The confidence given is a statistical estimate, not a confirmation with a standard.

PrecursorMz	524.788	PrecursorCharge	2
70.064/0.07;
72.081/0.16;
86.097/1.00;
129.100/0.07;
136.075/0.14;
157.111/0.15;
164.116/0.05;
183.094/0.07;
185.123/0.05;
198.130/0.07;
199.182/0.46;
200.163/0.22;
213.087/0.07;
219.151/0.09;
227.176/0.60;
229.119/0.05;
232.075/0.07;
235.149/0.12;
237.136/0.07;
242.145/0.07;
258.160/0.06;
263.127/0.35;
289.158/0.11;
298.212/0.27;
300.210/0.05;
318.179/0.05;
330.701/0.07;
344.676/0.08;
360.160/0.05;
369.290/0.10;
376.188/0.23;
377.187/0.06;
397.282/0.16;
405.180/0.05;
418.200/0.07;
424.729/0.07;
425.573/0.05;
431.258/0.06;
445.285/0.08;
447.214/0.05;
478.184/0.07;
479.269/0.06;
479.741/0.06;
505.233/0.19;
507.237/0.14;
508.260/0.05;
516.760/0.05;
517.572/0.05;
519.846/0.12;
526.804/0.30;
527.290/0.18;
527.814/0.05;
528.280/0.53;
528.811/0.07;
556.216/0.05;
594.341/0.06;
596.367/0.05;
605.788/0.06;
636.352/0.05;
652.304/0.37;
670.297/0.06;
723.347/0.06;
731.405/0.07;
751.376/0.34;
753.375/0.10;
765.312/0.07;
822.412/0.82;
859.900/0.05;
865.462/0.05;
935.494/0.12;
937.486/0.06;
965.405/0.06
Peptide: ILAVFSENR 50% or LLAVFSENR 50%
The sequence fits with Ile and with Leu.
Annotated peaks for the leading candidate:
86.097: Imm-L/I
822.412: y7
227.176: b2
199.182: a2
652.304: y5
751.376: y6
298.212: b3
376.188: y6^2
505.233: y4
72.081: Imm-V
397.282: b4
935.494: y8
289.158: y2
418.200: y3
318.179: int AVF

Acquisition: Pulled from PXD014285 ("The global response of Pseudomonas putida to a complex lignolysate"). The specimen is from Pseudomonas putida KT2440. Conditions of this sample: strain: KT2440; material: cell pellet; time: 10 hours. Digestion enzyme: trypsin. Mass spectrometer: 6550 iFunnel Q-TOF LC/MS.